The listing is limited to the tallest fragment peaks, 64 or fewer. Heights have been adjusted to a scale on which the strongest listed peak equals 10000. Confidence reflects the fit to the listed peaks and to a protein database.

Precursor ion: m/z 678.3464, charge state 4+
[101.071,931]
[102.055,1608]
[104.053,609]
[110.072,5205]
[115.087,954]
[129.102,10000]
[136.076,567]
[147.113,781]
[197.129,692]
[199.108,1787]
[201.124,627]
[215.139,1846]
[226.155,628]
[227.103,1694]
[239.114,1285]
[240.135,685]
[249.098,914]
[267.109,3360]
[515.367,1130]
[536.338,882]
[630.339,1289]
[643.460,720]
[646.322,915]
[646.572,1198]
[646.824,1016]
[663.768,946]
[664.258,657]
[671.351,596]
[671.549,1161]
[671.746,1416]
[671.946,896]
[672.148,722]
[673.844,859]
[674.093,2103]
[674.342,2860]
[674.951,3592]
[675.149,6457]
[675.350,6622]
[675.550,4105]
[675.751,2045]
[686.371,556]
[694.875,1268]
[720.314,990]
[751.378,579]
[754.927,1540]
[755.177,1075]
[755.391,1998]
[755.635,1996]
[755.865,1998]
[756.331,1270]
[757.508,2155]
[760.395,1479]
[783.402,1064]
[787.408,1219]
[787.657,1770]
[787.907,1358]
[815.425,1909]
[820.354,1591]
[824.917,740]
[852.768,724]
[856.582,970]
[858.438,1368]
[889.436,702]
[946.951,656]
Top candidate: HEMEEAQERADIAESQVNKLRVK
How sure: high, 90%
Alternative assignments: n/a
Elemental formula: C112H188N36O40S; Monoisotopic mass: 2709.3504 Da; Intensity explained: 39%; Bonds covered: 9 of 22; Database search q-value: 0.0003; Measured neutral mass: 2709.356 Da; Order not shown by the fragments: M3-D11, A13-E14, S15-V17, L20-V22
Matched peaks:
[101.071,931] "Imm-Q"
[102.055,1608] "Imm-E"
[104.053,609] "Imm-M"
[110.072,5205] "Imm-H"
[115.087,954] "?"
[129.102,10000] "y1-H2O"
[136.076,567] "?"
[147.113,781] "y1"
[197.129,692] "?"
[199.108,1787] "?"
[201.124,627] "?"
[215.139,1846] "?"
[226.155,628] "?"
[227.103,1694] "?"
[239.114,1285] "a2"
[240.135,685] "?"
[249.098,914] "b2-H2O"
[267.109,3360] "b2"
[515.367,1130] "y4"
[536.338,882] "y9 2+"
[630.339,1289] "?"
[643.460,720] "y5"
[646.322,915] "?"
[646.572,1198] "?"
[646.824,1016] "?"
[663.768,946] "b11 2+"
[664.258,657] "?"
[671.351,596] "?"
[671.549,1161] "?"
[671.746,1416] "?"
[671.946,896] "?"
[672.148,722] "?"
[673.844,859] "prec-H2O 4+"
[674.093,2103] "prec-NH3 4+"
[674.342,2860] "prec-NH3 4+ 13C"
[674.951,3592] "?"
[675.149,6457] "?"
[675.350,6622] "?"
[675.550,4105] "?"
[675.751,2045] "?"
[686.371,556] "?"
[694.875,1268] "?"
[720.314,990] "b12 2+"
[751.378,579] "?"
[754.927,1540] "?"
[755.177,1075] "?"
[755.391,1998] "?"
[755.635,1996] "?"
[755.865,1998] "?"
[756.331,1270] "?"
[757.508,2155] "y6"
[760.395,1479] "?"
[783.402,1064] "?"
[787.408,1219] "?"
[787.657,1770] "?"
[787.907,1358] "?"
[815.425,1909] "y21 3+"
[820.354,1591] "b14 2+"
[824.917,740] "?"
[852.768,724] "?"
[856.582,970] "?"
[858.438,1368] "y22 3+"
[889.436,702] "?"
[946.951,656] "?"

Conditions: organism=Siniperca chuatsi. Conditions of this sample: material: fermented fish (Chouguiyu); treatment: spontaneous fermentation; time: 8 days fermentation; extract: peptide extract (0.01 M HCl, ethanol deproteinised). Digestion enzyme: none used. Instrument: Q Exactive HF; fragmentation: HCD.